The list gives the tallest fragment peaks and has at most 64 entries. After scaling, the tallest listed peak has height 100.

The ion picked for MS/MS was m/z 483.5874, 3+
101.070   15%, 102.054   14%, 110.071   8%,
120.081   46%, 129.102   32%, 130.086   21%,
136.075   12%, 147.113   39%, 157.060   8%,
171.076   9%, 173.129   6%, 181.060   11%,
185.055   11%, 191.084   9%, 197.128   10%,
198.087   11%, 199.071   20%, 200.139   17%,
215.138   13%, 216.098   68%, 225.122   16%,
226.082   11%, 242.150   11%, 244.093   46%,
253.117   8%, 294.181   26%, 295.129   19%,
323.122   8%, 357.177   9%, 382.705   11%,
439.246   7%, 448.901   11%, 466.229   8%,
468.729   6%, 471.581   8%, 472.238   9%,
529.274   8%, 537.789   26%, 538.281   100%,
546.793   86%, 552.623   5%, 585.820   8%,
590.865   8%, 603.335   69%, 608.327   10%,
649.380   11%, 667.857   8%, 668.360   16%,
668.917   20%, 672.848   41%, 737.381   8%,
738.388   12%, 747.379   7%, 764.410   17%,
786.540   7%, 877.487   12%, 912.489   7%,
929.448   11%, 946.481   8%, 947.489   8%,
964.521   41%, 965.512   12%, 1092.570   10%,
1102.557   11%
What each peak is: y1 (147.11), y2 (294.18), y5 (649.38), y6 (764.41), y6^2+ (382.71), y7 (877.49), y7^2+ (439.25), y8 (964.52), y9 (1092.57), y9^2+ (546.79), y10^2+ (603.34), y11^2+ (667.86), b2 (244.09), b3 (357.18), y1-18 (129.10), y1-17 (130.09), y6-17 (747.38), y8-17 (947.49), y9-18^2+ (537.79), y9-17^2+ (538.28), b2-18 (226.08), a2 (216.10), internal IQ (242.15), Q immonium (101.07), E immonium (102.05), F immonium (120.08)
Proposed sequence: NEIQSIDRQAFK [firm]
Theoretical neutral mass: 1447.7419 Da
Error: -1.1 ppm
Share of listed intensity explained: 64%
Bond coverage: 9 of 11
From protein: Peroxidasin homolog (PXDN, Q92626)
Protein's organism: Homo sapiens
Neutral mass: 1447.740 Da

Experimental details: The sample comes from Homo sapiens. Proteins were digested with trypsin. Fragmented by HCD.